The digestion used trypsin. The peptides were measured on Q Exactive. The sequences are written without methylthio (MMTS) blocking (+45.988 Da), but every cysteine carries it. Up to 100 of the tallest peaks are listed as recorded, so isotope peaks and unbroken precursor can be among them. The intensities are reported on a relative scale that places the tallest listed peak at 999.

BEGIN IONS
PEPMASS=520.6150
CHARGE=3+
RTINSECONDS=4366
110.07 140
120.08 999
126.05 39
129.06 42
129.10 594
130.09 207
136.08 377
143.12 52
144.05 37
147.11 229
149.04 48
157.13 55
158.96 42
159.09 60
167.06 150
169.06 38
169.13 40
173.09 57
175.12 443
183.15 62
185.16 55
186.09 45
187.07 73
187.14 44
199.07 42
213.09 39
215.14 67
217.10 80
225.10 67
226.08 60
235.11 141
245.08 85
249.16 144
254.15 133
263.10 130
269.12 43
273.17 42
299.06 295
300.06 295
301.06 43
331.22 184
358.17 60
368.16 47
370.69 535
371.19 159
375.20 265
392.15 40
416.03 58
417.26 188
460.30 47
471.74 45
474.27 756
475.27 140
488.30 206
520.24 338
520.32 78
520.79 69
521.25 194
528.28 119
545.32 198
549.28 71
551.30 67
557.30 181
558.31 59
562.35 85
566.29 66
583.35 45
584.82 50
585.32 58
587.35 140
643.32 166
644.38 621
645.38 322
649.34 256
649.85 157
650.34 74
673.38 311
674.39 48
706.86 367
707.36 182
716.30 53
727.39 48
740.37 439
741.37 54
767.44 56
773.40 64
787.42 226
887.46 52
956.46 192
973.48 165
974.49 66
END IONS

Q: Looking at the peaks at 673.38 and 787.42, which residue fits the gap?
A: Observed 114.04, residue mass 114.04, matched to asparagine (N).

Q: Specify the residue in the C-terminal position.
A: Arginine (R).

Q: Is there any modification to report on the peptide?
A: No.

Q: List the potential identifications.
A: RFLAGQNEGIVAER
Probability correct: 99%

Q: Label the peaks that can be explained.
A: 175.12 (y1) | 375.20 (y3) | 474.27 (y4) | 587.35 (y5) | 644.38 (y6) | 773.40 (y7) | 887.46 (y8) | 417.26 (b3) | 488.30 (b4) | 545.32 (b5) | 273.17 (b5^2+) | 673.38 (b6) | 787.42 (b7) | 973.48 (b9) | 358.17 (y3-17) | 528.28 (b5-17) | 956.46 (b9-17) | 460.30 (a4) | 645.38 (a6) | 129.06 (internal AG) | 169.06 (internal EG-18) | 186.09 (internal GQ) | 187.07 (internal EG) | 120.08 (immonium F) | 475.27 (y4 isotope) | 674.39 (b6 isotope) | 974.49 (b9 isotope)